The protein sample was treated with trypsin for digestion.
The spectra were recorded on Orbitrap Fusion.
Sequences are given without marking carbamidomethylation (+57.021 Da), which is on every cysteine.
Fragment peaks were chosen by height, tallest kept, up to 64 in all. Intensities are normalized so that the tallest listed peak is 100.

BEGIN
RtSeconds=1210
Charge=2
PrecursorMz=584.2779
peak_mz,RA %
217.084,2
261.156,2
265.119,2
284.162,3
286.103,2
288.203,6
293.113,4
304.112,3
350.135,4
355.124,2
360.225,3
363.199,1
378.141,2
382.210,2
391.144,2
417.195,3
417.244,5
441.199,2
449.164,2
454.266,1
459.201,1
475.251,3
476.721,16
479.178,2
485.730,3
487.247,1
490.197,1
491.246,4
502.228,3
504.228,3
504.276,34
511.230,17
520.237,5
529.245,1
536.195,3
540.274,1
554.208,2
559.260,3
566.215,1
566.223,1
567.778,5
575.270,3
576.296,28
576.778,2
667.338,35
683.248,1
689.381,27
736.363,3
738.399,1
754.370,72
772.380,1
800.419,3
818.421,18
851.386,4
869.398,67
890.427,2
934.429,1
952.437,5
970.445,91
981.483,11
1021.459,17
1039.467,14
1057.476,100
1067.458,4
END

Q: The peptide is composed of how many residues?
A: It contains 10 residues.

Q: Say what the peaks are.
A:
- y2, 261.156
- b3, 350.135
- y3, 360.225
- y4, 475.251
- b4, 479.178
- y8^2, 491.246
- p-H2O^2, 575.270
- y5, 576.296
- y6, 689.381
- y7-H2O, 800.419
- y7, 818.421
- y8, 981.483
- b9, 1021.459

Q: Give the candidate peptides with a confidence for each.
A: GEYEITDVNK, 99%